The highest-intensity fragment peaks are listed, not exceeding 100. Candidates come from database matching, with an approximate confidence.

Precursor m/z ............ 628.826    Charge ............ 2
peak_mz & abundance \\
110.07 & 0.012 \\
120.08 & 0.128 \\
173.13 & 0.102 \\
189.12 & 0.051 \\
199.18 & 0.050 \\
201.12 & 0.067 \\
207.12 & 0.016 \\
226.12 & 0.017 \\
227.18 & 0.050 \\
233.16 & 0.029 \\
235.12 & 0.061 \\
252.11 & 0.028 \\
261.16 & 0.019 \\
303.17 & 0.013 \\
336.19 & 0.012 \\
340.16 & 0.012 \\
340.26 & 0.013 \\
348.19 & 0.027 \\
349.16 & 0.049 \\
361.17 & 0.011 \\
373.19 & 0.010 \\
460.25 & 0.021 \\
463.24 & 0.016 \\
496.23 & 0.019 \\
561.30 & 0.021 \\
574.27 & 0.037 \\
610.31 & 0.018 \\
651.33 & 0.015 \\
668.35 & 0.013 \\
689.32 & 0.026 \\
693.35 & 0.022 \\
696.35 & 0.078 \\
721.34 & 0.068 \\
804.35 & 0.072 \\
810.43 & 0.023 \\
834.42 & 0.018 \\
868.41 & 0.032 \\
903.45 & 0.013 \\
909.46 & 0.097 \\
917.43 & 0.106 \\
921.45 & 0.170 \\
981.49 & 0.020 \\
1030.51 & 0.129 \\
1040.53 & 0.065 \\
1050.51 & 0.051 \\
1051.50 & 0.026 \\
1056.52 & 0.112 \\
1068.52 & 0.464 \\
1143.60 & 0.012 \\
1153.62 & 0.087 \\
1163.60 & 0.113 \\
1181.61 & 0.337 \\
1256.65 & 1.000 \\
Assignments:
189.12,y2
336.19,y3
561.30,y5
909.46,y8
1056.52,y9
201.12,b2
348.19,b3
696.35,b6
921.45,b8
1068.52,b9
1181.61,b10
340.16,b6-NH3++
903.45,b8-H2O
1050.51,b9-H2O
1051.50,b9-NH3
1163.60,b10-H2O
173.13,a2
668.35,a6
1040.53,a9
1153.62,a10
207.12,internal-PH-CO
226.12,internal-PQ
233.16,internal-LF-CO
235.12,internal-PH
252.11,internal-HN
261.16,internal-LF
349.16,internal-PHN
373.19,internal-PQF
496.23,internal-FPHN
574.27,internal-PHNPQ
721.34,internal-PHNPQF
110.07,imm H
120.08,imm F
Top hit: SLFPHNPQFIG
Posterior probability: 0.99
Chemical formula: C60H85N15O15
Theoretical neutral mass: 1255.6350 Da
Bonds covered: 6 of 10
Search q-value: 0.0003
Stretches of unproven order: S1-L2, P4-N6, P7-Q8
Likely also present: ILILDNDGDRL, charge 2, m/z 628.85; its peaks: b2 227.18, b3 340.26, y4 460.25, y6 689.32, y7 804.35, y8 917.43, y9 1030.51, y10 1143.60

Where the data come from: The sample was prepared from Homo sapiens. Recorded for this sample: run type: fraction series; strain: SK-N-MC expressing HLA-A*02:01; material: cells; health: Ewing sarcoma; treatment: untreated; extract: HLA class I peptides (bb7.2 immunoprecipitation); fraction: 5. The peptides were not produced by a protease digestion step. Spectra from Orbitrap Fusion.